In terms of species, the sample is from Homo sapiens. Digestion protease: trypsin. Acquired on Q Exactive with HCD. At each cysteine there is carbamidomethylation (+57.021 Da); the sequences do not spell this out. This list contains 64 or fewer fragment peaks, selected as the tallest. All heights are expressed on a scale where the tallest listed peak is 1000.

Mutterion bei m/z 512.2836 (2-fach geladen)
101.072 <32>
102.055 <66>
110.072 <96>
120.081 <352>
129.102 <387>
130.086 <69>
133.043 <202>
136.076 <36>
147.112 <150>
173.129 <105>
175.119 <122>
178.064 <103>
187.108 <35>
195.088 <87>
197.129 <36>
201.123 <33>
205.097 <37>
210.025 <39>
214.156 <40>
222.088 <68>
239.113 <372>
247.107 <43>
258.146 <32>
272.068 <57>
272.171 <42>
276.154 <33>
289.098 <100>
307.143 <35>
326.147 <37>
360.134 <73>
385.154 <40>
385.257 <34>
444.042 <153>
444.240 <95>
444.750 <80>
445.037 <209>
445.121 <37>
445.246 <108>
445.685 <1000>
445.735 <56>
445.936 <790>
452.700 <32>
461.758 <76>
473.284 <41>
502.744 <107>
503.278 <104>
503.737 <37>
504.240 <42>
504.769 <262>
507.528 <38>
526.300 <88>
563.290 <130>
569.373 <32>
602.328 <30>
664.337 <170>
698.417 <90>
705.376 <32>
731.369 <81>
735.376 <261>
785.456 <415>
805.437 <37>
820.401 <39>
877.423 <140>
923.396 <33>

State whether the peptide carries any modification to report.
No, nothing to report.

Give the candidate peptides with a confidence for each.
THSELAPLR (99%)

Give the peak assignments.
175.12 y1; 385.26 y3; 569.37 y5; 698.42 y6; 785.46 y7; 461.76 y8++; 239.11 b2; 326.15 b3; 503.28 precursor-H2O++; 102.06 Imm-E; 110.07 Imm-H

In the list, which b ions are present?
b2 and b3.